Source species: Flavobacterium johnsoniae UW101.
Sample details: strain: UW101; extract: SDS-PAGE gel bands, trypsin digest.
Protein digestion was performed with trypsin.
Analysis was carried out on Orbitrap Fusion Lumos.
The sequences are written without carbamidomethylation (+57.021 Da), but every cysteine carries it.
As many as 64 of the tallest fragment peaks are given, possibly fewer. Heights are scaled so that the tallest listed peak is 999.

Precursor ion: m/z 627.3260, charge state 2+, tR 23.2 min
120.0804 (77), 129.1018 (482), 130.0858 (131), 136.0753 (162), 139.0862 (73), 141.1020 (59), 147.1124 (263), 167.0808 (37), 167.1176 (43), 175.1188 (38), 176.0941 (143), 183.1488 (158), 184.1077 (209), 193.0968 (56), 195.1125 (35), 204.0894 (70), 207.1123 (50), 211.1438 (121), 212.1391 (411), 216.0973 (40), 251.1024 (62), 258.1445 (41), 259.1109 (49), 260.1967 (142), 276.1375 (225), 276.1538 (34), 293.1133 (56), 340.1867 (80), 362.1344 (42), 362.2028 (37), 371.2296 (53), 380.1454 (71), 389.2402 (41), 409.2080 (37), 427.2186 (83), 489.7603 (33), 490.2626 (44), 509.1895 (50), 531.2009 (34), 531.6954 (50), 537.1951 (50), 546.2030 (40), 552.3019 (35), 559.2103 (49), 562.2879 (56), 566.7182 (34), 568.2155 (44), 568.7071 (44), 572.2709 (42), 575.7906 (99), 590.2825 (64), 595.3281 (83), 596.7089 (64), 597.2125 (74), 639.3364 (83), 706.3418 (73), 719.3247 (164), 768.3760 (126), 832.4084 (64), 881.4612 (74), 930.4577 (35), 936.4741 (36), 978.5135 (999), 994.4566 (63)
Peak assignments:
147.11	y1 +K
260.20	y2 +I
389.24	y3 +E
552.30	y4 +Y
639.34	y5 +S
768.38	y6 +E
881.46	y7 +I
978.51	y8 +P
489.76	y8(2+)
276.14	b2 +M[+15.9949]K
994.46	b8
129.10	y1-18
130.09	y1-17
371.23	y3-18
212.14	b2-64
259.11	b2-17
930.46	b8-64
595.33	precursor-64(2+)
340.19	internal-PIE
362.13	internal-ESY-18
380.15	internal-ESY
427.22	internal-PIES
509.19	internal-ESYE
590.28	internal-PIESY
719.32	internal-PIESYE
136.08	imm Y
Sequences that fit:
1. M[+15.9949]KPIESYEIK	99%
Mods: oxidation on M1 | Chemical formula: C56H92N12O18S | Error: +0.1 ppm | Intensity explained: 63% | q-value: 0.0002 | Precursor neutral mass: 1252.637 Da | Order taken from the database: M1-K2